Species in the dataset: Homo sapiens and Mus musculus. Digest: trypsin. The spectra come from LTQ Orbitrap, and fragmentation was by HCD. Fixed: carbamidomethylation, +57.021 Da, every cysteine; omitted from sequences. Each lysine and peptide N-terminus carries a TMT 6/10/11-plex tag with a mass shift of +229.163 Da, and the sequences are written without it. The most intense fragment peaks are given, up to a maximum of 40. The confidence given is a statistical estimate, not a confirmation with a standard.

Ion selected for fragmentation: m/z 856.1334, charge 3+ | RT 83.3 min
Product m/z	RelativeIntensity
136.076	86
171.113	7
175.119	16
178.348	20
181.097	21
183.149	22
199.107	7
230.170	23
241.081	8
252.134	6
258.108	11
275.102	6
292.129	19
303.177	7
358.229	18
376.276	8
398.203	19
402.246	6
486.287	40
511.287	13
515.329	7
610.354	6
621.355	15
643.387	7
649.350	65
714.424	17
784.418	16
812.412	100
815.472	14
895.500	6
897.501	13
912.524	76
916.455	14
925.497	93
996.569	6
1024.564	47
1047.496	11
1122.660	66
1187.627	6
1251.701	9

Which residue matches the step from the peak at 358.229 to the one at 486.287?
The gap equals 128.058 and corresponds to glutamine (Q), which has a residue mass of 128.059.

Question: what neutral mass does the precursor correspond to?
A neutral mass of 2565.378 Da follows from (m/z − 1.00728) × 3.

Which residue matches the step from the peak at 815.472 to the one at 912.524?
The peaks are 97.052 apart, matching proline (P) with residue mass 97.053.

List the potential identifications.
QQYYLVYQEPIPTAQLVQR 0.99

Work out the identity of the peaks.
{"136.076": "Y immonium", "171.113": "internal PT-CO", "175.119": "y1", "181.097": "internal PT-H2O", "199.107": "internal PT", "230.170": "intact tag", "258.108": "internal QE", "292.129": "internal QY", "303.177": "y2", "358.229": "b1", "398.203": "internal PTAQ", "402.246": "y3", "486.287": "b2", "511.287": "internal PTAQL", "515.329": "y4", "610.354": "internal PTAQLV", "621.355": "a3", "643.387": "y5", "649.350": "b3", "714.424": "y6", "784.418": "a4", "812.412": "b4", "815.472": "y7", "895.500": "y8-NH3", "897.501": "a5", "912.524": "y8", "925.497": "b5", "996.569": "a6", "1024.564": "b6", "1122.660": "y10", "1187.627": "b7", "1251.701": "y11"}

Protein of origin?
Proteasome subunit alpha type-2 (PSMA2, P25787, Homo sapiens), residues 95 to 113; it is shared, with other genes numbering 1.

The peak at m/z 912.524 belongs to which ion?
The annotation at m/z 912.524 is y8, which stands for the last 8 residues (PTAQLVQR), charge 1+.

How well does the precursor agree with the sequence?
The m/z calculates to 856.1337, so the error is -0.4 ppm.